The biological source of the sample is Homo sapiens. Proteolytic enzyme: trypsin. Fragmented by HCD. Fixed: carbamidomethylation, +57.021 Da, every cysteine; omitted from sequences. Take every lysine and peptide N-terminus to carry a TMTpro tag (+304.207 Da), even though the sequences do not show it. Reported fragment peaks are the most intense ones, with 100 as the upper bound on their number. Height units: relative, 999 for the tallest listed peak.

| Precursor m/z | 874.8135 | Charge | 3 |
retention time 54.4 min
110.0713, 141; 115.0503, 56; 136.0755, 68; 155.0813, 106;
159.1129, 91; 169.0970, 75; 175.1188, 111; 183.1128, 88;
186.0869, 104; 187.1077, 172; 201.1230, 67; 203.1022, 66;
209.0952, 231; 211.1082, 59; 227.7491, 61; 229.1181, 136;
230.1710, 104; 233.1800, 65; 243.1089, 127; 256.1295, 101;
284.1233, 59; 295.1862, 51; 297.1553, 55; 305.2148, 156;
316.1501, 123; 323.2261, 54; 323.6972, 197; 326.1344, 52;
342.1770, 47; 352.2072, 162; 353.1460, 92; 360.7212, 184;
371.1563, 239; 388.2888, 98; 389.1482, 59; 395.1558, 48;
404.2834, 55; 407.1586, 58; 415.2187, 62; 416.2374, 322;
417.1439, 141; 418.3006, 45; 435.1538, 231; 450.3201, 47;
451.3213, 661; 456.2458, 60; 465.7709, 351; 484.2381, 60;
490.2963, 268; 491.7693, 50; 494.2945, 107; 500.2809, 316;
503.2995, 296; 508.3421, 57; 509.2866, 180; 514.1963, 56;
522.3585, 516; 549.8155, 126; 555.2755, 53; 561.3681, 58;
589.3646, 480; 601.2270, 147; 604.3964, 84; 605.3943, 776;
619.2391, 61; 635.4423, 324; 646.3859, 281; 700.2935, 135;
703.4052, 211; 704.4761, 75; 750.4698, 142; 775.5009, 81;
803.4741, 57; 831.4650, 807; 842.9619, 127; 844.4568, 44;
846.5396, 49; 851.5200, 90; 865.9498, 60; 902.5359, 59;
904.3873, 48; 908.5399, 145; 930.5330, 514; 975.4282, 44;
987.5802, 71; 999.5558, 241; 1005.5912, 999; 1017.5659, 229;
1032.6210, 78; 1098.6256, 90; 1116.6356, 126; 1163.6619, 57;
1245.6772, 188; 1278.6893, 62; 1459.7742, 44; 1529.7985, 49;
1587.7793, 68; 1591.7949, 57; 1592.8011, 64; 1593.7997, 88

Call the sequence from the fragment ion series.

Precursor m/z 874.8135 at 3+ works out to 2621.419 Da neutral mass.

The y-ion series, read from the C-terminus, with a start of 19.018 (water plus a proton):
y1 451.3213: +432.3035 = K(+304.21)
y2 522.3585: +71.0372 = A
y3 635.4423: +113.0838 = L/I
y4 750.4698: +115.0275 = D
y5 851.5200: +101.0502 = T
y6 908.5399: +57.0199 = G
y7 1005.5912: +97.0513 = P
y9 1163.6619: +158.0707 = a gap (could be A + S, or G + T, in either order)
y10 1278.6893: +115.0274 = D
MH+ minus the last y ion: 1343.74 = a gap, left open

Take a proton (1.007) as the start and read the b series from the N-terminus:
b2 490.2963: +489.2890 = a gap (could be A + N, or G + Q, after taking off the terminal +304.21, in either order)
b3 589.3646: +99.0683 = V
b4 646.3859: +57.0213 = G
b5 703.4052: +57.0193 = G
b6 831.4650: +128.0598 = Q
b7 930.5330: +99.0680 = V
b8 1017.5659: +87.0329 = S
b9 1116.6356: +99.0697 = V
b10 1245.6772: +129.0416 = E
b12 1459.7742: +214.0970 = a gap (could be D + V, in either order)

Given the precursor mass, the b ion at 1245.6772 and the y ion at 1278.6893 break bonds that are 99.07 apart: V

Combined: [489.2890 Da]VGGQVSVEVD[158.0707 Da]PGTDLAK. These steps give only the mass of each gap. L = Leu or Ile.

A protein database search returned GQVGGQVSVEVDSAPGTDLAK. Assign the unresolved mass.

Gap 489.2890 -> (tmtpro)-GQ (489.287)
Gap 158.0707 -> SA (158.069)
Whole peptide: calculated 2621.416 Da, measured 2621.419.

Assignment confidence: confident
Annotated peaks: 115.0503: int(GG), 155.0813: int(PG), 159.1129: int(VS-28), 169.0970: int(AP), 186.0869: int(GQ), 187.1077: int(VS), 201.1230: int(VE-28), 211.1082: int(VE-18), 229.1181: int(VE), 243.1089: int(GGQ), 256.1295: int(SAP), 305.2148: cleaved tag, 316.1501: int(SVE), 342.1770: int(QVGG), 371.1563: int(DSAP), 415.2187: int(VSVE), 451.3213: y1, 484.2381: int(PGTDL), 490.2963: b2, 494.2945: y7-18(2+), 503.2995: y7(2+), 522.3585: y2, 555.2755: int(PGTDLA), 561.3681: a3, 589.3646: b3, 635.4423: y3, 646.3859: b4, 703.4052: b5, 750.4698: y4, 803.4741: a6, 831.4650: b6, 851.5200: y5, 902.5359: a7, 908.5399: y6, 930.5330: b7, 987.5802: y7-18, 999.5558: b8-18, 1005.5912: y7, 1017.5659: b8, 1098.6256: b9-18, 1116.6356: b9, 1163.6619: y9, 1245.6772: b10, 1278.6893: y10, 1459.7742: b12